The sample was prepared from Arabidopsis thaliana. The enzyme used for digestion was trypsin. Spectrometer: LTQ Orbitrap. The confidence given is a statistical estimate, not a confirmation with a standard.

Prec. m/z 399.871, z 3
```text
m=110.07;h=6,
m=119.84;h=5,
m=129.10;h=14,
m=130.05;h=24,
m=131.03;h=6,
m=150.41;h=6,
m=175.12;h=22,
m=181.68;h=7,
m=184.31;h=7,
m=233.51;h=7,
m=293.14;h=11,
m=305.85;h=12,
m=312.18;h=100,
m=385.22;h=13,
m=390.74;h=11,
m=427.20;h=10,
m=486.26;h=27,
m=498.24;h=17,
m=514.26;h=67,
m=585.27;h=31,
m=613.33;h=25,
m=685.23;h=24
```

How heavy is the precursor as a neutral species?
With 1.00728 as the proton mass, (m/z − 1.00728) × 3 = 1196.591 Da.

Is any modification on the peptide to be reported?
No, none.

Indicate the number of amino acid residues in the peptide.
The peptide has 10 residues.

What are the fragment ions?
- 110.07: imm H
- 175.12: y1
- 293.14: y5^2+
- 312.18: y2
- 385.22: b3
- 427.20: y3
- 486.26: a4
- 498.24: y4
- 514.26: b4
- 585.27: y5
- 613.33: b5

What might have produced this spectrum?
IRDEVSADHR, 99%

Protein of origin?
Nucleolar complex-associated protein 3 (NOC3, F4IDJ0), residues 434 to 443 (other genes whose proteins hold it: 2).